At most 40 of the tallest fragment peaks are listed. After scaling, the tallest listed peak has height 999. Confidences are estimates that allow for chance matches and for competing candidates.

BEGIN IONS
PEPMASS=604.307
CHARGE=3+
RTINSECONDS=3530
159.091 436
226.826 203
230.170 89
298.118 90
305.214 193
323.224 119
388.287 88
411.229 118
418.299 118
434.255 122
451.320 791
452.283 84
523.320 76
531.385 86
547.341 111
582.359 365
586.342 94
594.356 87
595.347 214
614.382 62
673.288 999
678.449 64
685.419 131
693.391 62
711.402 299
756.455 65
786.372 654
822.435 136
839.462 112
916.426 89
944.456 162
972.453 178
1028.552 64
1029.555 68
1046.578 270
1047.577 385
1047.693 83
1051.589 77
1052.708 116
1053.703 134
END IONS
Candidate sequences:
- TREGNDLWQEMK[TMTpro] [99%]
Modifications: a TMTpro tag on K12 | Calculated mass: 1809.9004 Da | Share of listed intensity explained: 59% | Backbone bonds with an ion: 6 of 11 | Protein match: ATP synthase subunit beta (atpD, Q6MGM7) | Organism: Bdellovibrio bacteriovorus | Order not shown by the fragments: T1-D6
Fragment matches: imm W (159.09), intact tag (305.21), y4-H2O++ (411.23), y1+ (451.32), y2+ (582.36), b6+ (673.29), y3-H2O+ (693.39), y3+ (711.40), b7+ (786.37), y4-NH3+ (822.44), y4+ (839.46), a8+ (944.46), b8+ (972.45)

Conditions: The proteins underwent trypsin digestion. Spectra from Orbitrap Fusion Lumos.